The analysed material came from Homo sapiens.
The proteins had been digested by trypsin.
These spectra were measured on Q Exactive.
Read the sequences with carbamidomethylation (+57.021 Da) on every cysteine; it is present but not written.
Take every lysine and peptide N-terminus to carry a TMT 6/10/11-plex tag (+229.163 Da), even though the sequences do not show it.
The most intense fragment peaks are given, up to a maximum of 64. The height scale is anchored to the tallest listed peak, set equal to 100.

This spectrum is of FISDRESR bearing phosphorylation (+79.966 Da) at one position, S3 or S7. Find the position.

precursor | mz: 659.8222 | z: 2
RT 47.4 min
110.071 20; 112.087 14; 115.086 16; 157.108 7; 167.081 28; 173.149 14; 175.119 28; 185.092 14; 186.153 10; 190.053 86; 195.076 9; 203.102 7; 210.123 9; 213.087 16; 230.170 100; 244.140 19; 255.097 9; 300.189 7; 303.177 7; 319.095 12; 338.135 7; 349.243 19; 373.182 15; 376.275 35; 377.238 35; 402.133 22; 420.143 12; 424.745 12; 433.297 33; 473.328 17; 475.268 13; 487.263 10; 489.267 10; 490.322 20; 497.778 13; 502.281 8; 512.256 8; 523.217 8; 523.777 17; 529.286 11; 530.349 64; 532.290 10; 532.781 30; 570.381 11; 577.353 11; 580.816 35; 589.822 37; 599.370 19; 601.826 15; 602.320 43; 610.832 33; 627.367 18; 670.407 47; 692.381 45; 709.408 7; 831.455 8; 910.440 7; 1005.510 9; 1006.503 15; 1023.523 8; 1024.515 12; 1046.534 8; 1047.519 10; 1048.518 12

It is on S7, making the peptide FISDRES(+79.97)R. Looking at b5++ at 424.745, b3 at 577.353 and b4 at 692.381, the match is with S7, not with S3.

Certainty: firm, 99%
Peak annotations: [(230.170, "cleaved tag"), (692.381, "b4"), (377.238, "b1"), (610.832, "precursor-H3PO4++"), (175.119, "y1"), (490.322, "b2"), (244.140, "y2-H3PO4"), (349.243, "a1"), (523.777, "b7-H3PO4++"), (373.182, "y3-H3PO4"), (112.087, "imm R-NH3"), (424.745, "b5++"), (529.286, "y4-H3PO4"), (577.353, "b3"), (489.267, "b6++"), (831.455, "b5-NH3"), (157.108, "y1-H2O")]